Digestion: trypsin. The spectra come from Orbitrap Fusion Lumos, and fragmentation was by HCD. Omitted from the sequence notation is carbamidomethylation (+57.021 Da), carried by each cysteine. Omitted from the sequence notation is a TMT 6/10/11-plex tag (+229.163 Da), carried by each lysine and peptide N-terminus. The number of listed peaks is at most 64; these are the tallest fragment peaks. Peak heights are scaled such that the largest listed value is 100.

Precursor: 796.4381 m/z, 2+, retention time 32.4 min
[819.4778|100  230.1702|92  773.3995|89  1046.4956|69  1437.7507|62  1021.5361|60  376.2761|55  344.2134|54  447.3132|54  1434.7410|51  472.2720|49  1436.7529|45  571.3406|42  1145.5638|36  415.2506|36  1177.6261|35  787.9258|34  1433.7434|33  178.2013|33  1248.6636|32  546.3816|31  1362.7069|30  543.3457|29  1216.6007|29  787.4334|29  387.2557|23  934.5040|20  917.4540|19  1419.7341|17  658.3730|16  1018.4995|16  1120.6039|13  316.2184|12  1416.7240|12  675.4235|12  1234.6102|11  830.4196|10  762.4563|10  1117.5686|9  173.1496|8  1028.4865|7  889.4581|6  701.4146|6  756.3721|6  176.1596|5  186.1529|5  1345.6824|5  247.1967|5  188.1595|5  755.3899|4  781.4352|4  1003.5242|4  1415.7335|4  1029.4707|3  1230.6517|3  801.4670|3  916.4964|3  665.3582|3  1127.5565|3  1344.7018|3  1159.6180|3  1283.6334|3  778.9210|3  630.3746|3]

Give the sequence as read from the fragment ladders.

Since the precursor at m/z 796.4381 has charge 2+, its neutral mass is 1590.862 Da.

y-ion ladder, read starting at the C-terminus, from H2O plus a proton (19.018):
y1 376.2761: +357.2583 = K(+229.16)
y2 447.3132: +71.0371 = A
y3 546.3816: +99.0684 = V
y4 675.4235: +129.0419 = E
y5 762.4563: +87.0328 = S
y6 819.4778: +57.0215 = G
y7 934.5040: +115.0262 = D
y8 1021.5361: +87.0321 = S
y9 1120.6039: +99.0678 = V
y10 1177.6261: +57.0222 = G
y11 1248.6636: +71.0375 = A
From the last y ion to the whole peptide (MH+): 343.21 = N with the terminal +229.16

b series, reading in from the N-terminus, initial value a proton (1.007):
b1 344.2134: +343.2061 = N with the terminal +229.16
b2 415.2506: +71.0372 = A
b3 472.2720: +57.0214 = G
b4 571.3406: +99.0686 = V
b5 658.3730: +87.0324 = S
b6 773.3995: +115.0265 = D
b7 830.4196: +57.0201 = G
b8 917.4540: +87.0344 = S
b9 1046.4956: +129.0416 = E
b10 1145.5638: +99.0682 = V
b11 1216.6007: +71.0369 = A
Subtract the last b ion from the whole peptide (MH+, less water): 357.26 = K(+229.16)

Calculated mass 1590.862 Da; matched peptide NAGVSDGSEVAK.

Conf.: firm, 99%
Annotated peaks: 376.28: y1 +K | 447.31: y2 +A | 546.38: y3 +V | 675.42: y4 +E | 762.46: y5 +S | 819.48: y6 +G | 934.50: y7 +D | 1021.54: y8 +S | 1120.60: y9 +V | 1177.63: y10 +G | 1248.66: y11 +A | 344.21: b1 +N | 415.25: b2 +A | 472.27: b3 +G | 571.34: b4 +V | 658.37: b5 +S | 773.40: b6 +D | 830.42: b7 +G | 917.45: b8 +S | 1046.50: b9 +E | 1145.56: b10 +V | 1216.60: b11 +A | 801.47: y6-18 | 916.50: y7-18 | 1003.52: y8-18 | 1159.62: y10-18 | 1230.65: y11-18 | 755.39: b6-18 | 756.37: b6-17 | 1028.49: b9-18 | 1029.47: b9-17 | 1127.56: b10-18 | 316.22: a1 | 387.26: a2 | 543.35: a4 | 630.37: a5 | 889.46: a8 | 1018.50: a9 | 1117.57: a10 | 787.43: prec-18^2+ | 787.93: prec-17^2+ | 230.17: intact tag